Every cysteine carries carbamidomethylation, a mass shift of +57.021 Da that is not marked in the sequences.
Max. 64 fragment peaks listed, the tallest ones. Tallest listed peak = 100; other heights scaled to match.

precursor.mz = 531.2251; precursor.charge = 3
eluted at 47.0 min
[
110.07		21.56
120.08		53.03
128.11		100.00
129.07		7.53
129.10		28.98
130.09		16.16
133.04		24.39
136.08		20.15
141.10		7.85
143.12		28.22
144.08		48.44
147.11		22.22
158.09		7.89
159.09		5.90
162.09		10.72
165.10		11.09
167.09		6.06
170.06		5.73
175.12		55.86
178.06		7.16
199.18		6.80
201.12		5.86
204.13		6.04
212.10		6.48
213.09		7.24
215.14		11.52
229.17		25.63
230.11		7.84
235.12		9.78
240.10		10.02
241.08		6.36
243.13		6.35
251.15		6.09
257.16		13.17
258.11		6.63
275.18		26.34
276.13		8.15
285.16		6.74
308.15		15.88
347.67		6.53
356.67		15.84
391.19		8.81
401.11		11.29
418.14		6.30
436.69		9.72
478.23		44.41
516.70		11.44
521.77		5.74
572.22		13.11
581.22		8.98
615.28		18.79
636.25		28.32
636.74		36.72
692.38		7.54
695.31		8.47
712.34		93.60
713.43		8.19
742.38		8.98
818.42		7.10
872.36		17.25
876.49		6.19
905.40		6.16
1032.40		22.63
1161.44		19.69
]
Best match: [Acetyl]-LFQECCPHSTDR - very strong, 99%
PTMs: acetylation on the N-terminus; Theoretical neutral mass: 1590.6555 Da; Mass error: -1.3 ppm; Explained intensity: 65%; Protein: Heterogeneous nuclear ribonucleoprotein K (HNRNPK, P61978); Species: Homo sapiens
Peak labels: imm(H) at 110.07, imm(F) at 120.08, a1 at 128.11, imm(C(cam)) at 133.04, y1-NH3 at 158.09, y1 at 175.12, internal QE-CO at 230.11, internal PH at 235.12, internal QE-H2O at 240.10, internal QE at 258.11, a2 at 275.18, internal FQ at 276.13, b2-H2O at 285.16, y5 2+ at 308.15, y6-H2O 2+ at 347.67, y6 2+ at 356.67, y3 at 391.19, internal QEC at 418.14, y7 2+ at 436.69, y4 at 478.23, y8 2+ at 516.70, y9-H2O 2+ at 572.22, y9 2+ at 581.22, y5 at 615.28, y10-H2O 2+ at 636.25, y10-NH3 2+ at 636.74, y6-NH3 at 695.31, y6 at 712.34, y7 at 872.36, y8 at 1032.40, y9 at 1161.44

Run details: Material from Homo sapiens was analysed. Experimental condition: clinical group: histologically normal; time: adult; material: B cells; extract: SDS-PAGE gel protein fractionation; method: gel fractionation, LTQ Orbitrap Elite; fraction: 12. For digestion, trypsin was used. Dissociation method: HCD.